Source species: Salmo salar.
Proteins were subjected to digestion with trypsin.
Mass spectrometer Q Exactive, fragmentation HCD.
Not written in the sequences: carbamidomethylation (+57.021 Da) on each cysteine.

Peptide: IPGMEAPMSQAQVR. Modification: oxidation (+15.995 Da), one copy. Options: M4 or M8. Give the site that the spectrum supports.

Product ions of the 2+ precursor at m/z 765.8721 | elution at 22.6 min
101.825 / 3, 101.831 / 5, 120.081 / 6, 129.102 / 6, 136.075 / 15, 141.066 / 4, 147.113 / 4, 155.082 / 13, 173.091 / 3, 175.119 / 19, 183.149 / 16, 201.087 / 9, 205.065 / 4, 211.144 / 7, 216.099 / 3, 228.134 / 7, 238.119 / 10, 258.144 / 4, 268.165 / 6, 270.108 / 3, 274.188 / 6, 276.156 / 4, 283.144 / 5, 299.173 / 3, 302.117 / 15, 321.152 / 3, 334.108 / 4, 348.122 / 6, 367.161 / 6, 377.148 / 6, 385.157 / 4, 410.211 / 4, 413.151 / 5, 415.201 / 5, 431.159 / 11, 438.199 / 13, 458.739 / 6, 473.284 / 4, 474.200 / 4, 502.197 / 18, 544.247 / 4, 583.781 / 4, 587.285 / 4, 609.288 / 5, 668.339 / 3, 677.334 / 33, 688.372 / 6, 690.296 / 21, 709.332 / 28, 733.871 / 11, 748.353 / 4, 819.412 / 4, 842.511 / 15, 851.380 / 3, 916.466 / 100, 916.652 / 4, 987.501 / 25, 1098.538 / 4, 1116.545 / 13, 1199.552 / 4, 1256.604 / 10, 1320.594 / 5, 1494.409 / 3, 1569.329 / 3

M4, not M8, is consistent with y8 at 916.466, y9 at 987.501 and y10 at 1116.545. The modification lies on M4, hence IPGM(ox)EAPMSQAQVR.

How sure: 99%
Annotation: 175.119 [y1], 274.188 [y2], 473.284 [y4], 688.372 [y6], 819.412 [y7], 410.211 [y7²⁺], 916.466 [y8], 458.739 [y8²⁺], 987.501 [y9], 1116.545 [y10], 1320.594 [y12], 709.332 [y13²⁺], 211.144 [b2], 268.165 [b3], 415.201 [b4], 544.247 [b5], 1098.538 [y10-H2O], 1256.604 [y12-CH4SO], 677.334 [y13-CH4SO²⁺], 183.149 [a2], 733.871 [p-CH4SO²⁺], 155.082 [int(PG)], 173.091 [int(EA-CO)], 201.087 [int(EA)], 205.065 [int(GM(ox))], 216.099 [int(SQ)], 228.134 [int(QV)], 299.173 [int(AQV)], 302.117 [int(PGM(ox))], 334.108 [int(GM(ox)E)], 348.122 [int(M(ox)EA)], 431.159 [int(PGM(ox)E)], 502.197 [int(PGM(ox)EA)]